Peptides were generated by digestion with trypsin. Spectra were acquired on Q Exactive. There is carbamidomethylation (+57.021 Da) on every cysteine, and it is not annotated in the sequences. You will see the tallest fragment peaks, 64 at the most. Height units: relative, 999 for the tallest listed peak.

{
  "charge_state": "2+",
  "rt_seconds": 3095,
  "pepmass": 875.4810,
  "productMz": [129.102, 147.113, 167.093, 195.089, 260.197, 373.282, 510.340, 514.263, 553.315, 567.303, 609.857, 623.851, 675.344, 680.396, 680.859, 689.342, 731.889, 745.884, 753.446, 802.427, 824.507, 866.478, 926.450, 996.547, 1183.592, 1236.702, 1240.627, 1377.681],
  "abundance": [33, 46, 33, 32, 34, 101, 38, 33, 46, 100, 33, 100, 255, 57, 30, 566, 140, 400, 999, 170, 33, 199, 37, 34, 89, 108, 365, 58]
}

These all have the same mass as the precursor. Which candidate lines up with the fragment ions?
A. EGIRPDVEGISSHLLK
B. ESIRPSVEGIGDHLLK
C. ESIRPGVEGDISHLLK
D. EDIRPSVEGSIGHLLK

It's D: EDIRPSVEGSIGHLLK. Ion types: b and y; matched: 10 for A, 9 for B, 9 for C and 15 for D.

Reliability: very high
Ions assigned:
| m/z | ion |
|---|---|
| 147.113 | y(1) |
| 260.197 | y(2) |
| 373.282 | y(3) |
| 510.340 | y(4) |
| 824.507 | y(8) |
| 1236.702 | y(12) |
| 753.446 | y(14)^2 |
| 514.263 | b(4) |
| 926.450 | b(8) |
| 1183.592 | b(11) |
| 1240.627 | b(12) |
| 1377.681 | b(13) |
| 689.342 | b(13)^2 |
| 745.884 | b(14)^2 |
| 802.427 | b(15)^2 |
| 129.102 | y(1)-H2O |
| 866.478 | parent-H2O^2 |
| 167.093 | internal-GH-CO |
| 195.089 | internal-GH |